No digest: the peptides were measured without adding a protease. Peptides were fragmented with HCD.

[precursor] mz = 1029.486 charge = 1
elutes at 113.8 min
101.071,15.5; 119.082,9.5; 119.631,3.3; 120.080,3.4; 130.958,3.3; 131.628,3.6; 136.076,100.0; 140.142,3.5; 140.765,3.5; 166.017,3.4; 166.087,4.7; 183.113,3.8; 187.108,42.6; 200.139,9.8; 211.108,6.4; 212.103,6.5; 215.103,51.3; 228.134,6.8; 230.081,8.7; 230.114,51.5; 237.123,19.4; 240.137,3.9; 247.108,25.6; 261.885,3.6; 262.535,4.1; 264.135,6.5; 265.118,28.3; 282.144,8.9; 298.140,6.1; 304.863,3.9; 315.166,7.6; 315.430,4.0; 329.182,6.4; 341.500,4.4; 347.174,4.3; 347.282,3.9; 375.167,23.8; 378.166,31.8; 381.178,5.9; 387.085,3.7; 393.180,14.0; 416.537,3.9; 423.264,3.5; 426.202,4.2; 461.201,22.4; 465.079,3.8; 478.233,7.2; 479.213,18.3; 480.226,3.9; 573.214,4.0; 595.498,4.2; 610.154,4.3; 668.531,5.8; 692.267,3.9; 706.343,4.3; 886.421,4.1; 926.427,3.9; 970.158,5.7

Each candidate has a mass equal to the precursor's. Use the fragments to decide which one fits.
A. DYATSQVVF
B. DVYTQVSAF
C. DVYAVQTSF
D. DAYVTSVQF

DVYTQVSAF, listed as B.

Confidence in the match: firm
Ion assignments:
mz,ion
136.076,imm Y
230.114,int TQ
215.103,b2
187.108,a2
378.166,b3
265.118,int YT
247.108,int YT-H2O
375.167,int YTQ-H2O
461.201,b4-H2O
237.123,y2
479.213,b4
101.071,imm Q
393.180,int YTQ
200.139,int QV-CO
315.166,int QVS
228.134,int QV
212.103,int TQ-H2O
329.182,int TQV
166.087,y1
706.343,b6
120.080,imm F